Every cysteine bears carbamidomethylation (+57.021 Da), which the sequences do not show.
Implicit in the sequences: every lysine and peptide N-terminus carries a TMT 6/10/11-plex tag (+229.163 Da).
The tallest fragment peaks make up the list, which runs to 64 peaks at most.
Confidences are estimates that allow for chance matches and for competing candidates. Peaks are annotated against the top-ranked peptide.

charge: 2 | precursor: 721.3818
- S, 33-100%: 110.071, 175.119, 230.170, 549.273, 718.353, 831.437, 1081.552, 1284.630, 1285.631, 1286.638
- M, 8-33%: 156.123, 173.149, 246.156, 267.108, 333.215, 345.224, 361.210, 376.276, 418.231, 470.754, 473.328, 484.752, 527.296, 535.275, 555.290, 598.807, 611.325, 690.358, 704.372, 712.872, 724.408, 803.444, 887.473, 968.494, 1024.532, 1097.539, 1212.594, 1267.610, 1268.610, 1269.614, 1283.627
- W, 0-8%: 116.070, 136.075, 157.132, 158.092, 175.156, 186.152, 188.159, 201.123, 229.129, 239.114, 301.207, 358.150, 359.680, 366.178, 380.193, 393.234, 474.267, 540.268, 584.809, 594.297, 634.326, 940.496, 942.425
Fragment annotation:
  175.119 y1
  246.156 y2
  345.224 y3
  474.267 y4
  611.325 y5
  724.408 y6
  887.473 y7
  1024.532 y8
  1081.552 y9
  361.210 b1
  418.231 b2
  555.290 b3
  718.353 b4
  831.437 b5
  968.494 b6
  484.752 b6²⁺
  1097.539 b7
  549.273 b7²⁺
  598.807 b8²⁺
  634.326 b9²⁺
  158.092 y1-NH3
  229.129 y2-NH3
  594.297 y5-NH3
  540.268 b7-H2O²⁺
  333.215 a1
  527.296 a3
  690.358 a4
  803.444 a5
  940.496 a6
  712.872 precursor-NH3²⁺
  239.114 HE-CO internal
  267.108 HE internal
  358.150 GHY internal
  366.178 HEV internal
  380.193 LHE internal
  110.071 immonium H
  136.075 immonium Y
  230.170 cleaved tag
Best match: MGHYLHEVAR
How sure: 0.99
Next best: nothing close
PTMs: only the fixed ones | Calculated mass: 1440.7499 Da | Mass error: -0.6 ppm | Matched intensity: 64% | From protein: Albumin (Alb, P07724) | Position in protein: 159-168 | Organism: Mus musculus | Measured neutral mass: 1440.749 Da | Residues whose order the peaks leave open: none

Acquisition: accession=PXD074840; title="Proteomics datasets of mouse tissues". Sample from Mus musculus. Recorded for this sample: strain: C57BL/6N; sex: male and female mixed in TMT set. enzyme=trypsin. The mass spectrometer used was Orbitrap Exploris 240, with HCD as the fragmentation method.